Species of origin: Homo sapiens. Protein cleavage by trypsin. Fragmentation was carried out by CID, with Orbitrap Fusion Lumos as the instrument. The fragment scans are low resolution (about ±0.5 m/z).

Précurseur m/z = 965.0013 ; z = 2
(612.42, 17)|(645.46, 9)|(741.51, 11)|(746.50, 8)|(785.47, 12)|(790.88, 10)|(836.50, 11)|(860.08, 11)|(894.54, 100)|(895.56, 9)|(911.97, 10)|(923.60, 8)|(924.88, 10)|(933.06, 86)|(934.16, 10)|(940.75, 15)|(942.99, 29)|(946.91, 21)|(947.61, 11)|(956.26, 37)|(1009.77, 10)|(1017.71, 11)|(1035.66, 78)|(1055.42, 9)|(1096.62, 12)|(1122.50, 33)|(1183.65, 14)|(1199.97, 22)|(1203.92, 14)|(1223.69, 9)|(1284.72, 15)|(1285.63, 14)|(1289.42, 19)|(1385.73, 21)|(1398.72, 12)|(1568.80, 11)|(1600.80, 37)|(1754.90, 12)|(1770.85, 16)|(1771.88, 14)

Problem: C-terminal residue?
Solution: The residue is arginine (R).

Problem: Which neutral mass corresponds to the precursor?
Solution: It is 1927.988 Da, since (m/z − 1.00728) × 2 gives that value.

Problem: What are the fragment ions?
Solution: 894.54 y7+ | 1096.62 y9+ | 1183.65 y10+ | 1284.72 y11+ | 1385.73 y12+ | 1600.80 y14+ | 645.46 b4+ | 746.50 b5+ | 1035.66 b8+ | 1122.50 b9+ | 1398.72 b11+ | 1568.80 b13+ | 1754.90 b14+ | 956.26 precursor-H2O++ | 895.56 y7+ isotope

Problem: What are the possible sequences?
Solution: [+229.1629]-VNTTTSSDSYIGLWR (0.99)

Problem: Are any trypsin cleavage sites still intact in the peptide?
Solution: It has none.

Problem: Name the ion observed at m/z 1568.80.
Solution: Ion b13+ is the peak at m/z 1568.80: the first 13 residues (VNTTTSSDSYIGL), charge 1+.

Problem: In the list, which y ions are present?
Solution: y7, y9, y10, y11, y12 and y14.

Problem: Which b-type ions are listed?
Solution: b4, b5, b8, b9, b11, b13 and b14.